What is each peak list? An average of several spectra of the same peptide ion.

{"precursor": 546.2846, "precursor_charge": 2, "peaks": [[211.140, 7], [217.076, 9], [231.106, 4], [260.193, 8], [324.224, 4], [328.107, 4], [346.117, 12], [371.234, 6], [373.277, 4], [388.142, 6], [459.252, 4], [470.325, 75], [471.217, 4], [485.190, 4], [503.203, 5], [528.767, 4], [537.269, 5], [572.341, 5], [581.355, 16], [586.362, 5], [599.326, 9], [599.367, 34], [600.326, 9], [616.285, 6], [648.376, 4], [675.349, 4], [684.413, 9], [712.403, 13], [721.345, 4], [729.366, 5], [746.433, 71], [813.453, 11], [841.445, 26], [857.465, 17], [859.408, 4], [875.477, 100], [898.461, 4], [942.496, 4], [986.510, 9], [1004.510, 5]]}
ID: SEEFEPLLK [near certain, 99%]
Modified residues: none; Elemental formula: C50H78N10O17; Theoretical neutral mass: 1090.5546 Da; Intensity explained: 71%; Bond coverage: 7 of 8; Stretches of unproven order: L8-K9
Matched peaks:
| m/z | ion |
|---|---|
| 875.477 | y7 |
| 470.325 | y4 |
| 746.433 | y6 |
| 599.367 | y5 |
| 857.465 | y7-H2O |
| 581.355 | y5-H2O |
| 346.117 | b3 |
| 217.076 | b2 |
| 986.510 | y8-H2O |
| 260.193 | y2 |
| 211.140 | int. PL |
| 537.269 | prec-H2O^2 |
| 1004.510 | y8 |
| 503.203 | int. EFEP |
| 328.107 | b3-H2O |
| 324.224 | int. PLL |
| 373.277 | y3 |

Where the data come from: The sample was prepared from Zea mays. Fragmentation | CID.